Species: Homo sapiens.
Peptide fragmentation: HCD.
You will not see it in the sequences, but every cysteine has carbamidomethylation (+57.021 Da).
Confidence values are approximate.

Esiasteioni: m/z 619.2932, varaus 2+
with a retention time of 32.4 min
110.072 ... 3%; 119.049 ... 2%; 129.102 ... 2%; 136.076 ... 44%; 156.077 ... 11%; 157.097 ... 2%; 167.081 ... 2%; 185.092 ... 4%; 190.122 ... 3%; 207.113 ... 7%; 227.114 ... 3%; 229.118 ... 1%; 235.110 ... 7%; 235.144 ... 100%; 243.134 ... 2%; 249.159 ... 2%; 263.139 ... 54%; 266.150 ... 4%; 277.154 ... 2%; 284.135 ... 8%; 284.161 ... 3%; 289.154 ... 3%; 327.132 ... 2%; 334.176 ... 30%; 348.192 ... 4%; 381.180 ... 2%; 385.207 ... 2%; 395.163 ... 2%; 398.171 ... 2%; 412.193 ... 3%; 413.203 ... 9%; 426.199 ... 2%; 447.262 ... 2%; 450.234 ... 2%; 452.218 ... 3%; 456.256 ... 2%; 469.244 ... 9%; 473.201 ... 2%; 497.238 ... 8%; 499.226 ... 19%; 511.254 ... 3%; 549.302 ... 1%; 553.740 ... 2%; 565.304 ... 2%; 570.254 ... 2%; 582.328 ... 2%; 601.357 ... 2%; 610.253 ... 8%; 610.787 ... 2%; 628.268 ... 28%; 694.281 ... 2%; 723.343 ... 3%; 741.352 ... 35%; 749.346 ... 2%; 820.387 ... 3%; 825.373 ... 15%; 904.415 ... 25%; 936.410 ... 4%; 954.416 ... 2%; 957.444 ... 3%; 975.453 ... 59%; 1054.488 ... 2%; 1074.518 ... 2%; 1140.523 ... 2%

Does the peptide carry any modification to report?
No, there is none to report.

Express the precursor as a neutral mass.
Evaluating 2 × (m/z − 1.00728) gives 1236.572 Da.

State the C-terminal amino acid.
That is histidine (H).

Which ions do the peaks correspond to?
156.077 (y1), 227.114 (y2), 284.135 (y3), 412.193 (y4), 499.226 (y5), 628.268 (y6), 741.352 (y7), 904.415 (y8), 975.453 (y9), 1074.518 (y10), 263.139 (b2), 334.176 (b3), 497.238 (b4), 395.163 (y4-NH3), 610.253 (y6-H2O), 723.343 (y7-H2O), 957.444 (y9-H2O), 235.144 (a2), 469.244 (a4), 610.787 (prec-NH3^2+), 243.134 (int. IE), 249.159 (int. YI-CO), 277.154 (int. YI), 348.192 (int. AYI), 447.262 (int. VAYI), 110.072 (immonium H), 136.076 (immonium Y)

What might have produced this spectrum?
YVAYIESQGAH
Conf.: high
Alternative assignments: nothing close

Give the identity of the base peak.
That peak, m/z 235.144, is a2: the first 2 residues (YV), charge 1+, minus CO.

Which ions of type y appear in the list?
y1, y2, y3, y4, y5, y6, y7, y8, y9 and y10.

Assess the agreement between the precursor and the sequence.
Calculated m/z 619.2960 implies an error of -4.6 ppm.

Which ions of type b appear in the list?
b2, b3 and b4.